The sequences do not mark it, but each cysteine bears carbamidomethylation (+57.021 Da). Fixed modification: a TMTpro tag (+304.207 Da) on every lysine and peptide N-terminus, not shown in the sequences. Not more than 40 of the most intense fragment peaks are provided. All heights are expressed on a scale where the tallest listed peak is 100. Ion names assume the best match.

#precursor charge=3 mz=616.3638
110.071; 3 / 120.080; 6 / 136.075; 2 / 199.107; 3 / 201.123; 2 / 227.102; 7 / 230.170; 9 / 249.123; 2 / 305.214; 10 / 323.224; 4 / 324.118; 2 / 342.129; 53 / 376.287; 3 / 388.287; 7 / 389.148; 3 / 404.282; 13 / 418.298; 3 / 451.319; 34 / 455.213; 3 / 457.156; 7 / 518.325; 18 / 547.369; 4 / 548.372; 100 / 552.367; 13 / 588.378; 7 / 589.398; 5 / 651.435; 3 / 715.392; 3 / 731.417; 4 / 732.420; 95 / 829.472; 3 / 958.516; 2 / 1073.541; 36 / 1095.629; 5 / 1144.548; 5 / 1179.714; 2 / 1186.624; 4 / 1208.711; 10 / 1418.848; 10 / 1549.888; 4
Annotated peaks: 451.319 -> y1 +K, 548.372 -> y2 +P, 404.282 -> b1 +V, 518.325 -> b2 +N, 732.420 -> b4 +VD, 829.472 -> b5 +P, 958.516 -> b6 +E, 1073.541 -> b7 +D, 1186.624 -> b8 +L, 715.392 -> b4-NH3, 376.287 -> a1, 589.398 -> a3, 199.107 -> PE-CO internal, 227.102 -> PE internal, 324.118 -> DPE-H2O internal, 342.129 -> DPE internal, 455.213 -> PEDL internal, 457.156 -> DPED internal, 305.214 -> intact tag
Best hit: VNVDPEDLIPK - 0.99
Modified residues: only the fixed ones
Chemical formula: C71[13C]14H141N15[15N]4O25
Monoisotopic mass: 1846.0697 Da
Mass error: -0.1 ppm
Explained intensity: 79%
Bonds covered: 9 of 10
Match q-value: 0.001

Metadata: Sample from Mus musculus. Sample conditions: material: chondrocytes; extract: total protein (unenriched); fraction: 02. Enzymatic digestion was performed using trypsin. Note that the instrument was Orbitrap Fusion Lumos.